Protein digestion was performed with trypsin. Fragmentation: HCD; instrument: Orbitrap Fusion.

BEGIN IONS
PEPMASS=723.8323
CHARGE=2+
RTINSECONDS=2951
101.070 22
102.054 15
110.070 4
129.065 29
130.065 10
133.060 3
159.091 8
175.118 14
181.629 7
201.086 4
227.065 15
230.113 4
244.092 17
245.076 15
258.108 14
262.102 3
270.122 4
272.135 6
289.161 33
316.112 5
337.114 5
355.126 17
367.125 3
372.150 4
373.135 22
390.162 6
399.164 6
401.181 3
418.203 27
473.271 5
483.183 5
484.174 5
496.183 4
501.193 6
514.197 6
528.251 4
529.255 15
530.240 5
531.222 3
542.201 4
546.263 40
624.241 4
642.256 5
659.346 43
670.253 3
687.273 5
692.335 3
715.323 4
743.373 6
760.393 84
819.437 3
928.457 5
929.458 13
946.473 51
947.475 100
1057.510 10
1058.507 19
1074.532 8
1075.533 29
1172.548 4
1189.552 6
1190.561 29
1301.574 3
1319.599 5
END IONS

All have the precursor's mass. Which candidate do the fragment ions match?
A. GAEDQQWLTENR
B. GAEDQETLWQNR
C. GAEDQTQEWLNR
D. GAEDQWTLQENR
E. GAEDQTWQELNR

Select D (GAEDQWTLQENR).

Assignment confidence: very high, 99%
Peak identities: y6 at 760.393; y7 at 946.473; y5 at 659.346; y4 at 546.263; y2 at 289.161; b2 at 129.065; y3 at 418.203; a2 at 101.070; b4 at 373.135; DQ internal at 244.092; b4-H2O at 355.126; Imm-E at 102.054; ED internal at 245.076; ED-H2O internal at 227.065; y8-NH3++ at 529.255; y1 at 175.118; b3 at 258.108; y8-NH3 at 1057.510; Imm-W at 159.091; y8 at 1074.532; y6-NH3 at 743.373; b5 at 501.193; y9 at 1189.552; y2-NH3 at 272.135; b6 at 687.273; y7-H2O at 928.457; AED internal at 316.112; b5-H2O at 483.183; AE internal at 201.086; QEN internal at 372.150; parent-NH3++ at 715.323; y4-H2O at 528.251; a3 at 230.113; y10-NH3 at 1301.574; DQWT internal at 531.222; y3-NH3 at 401.181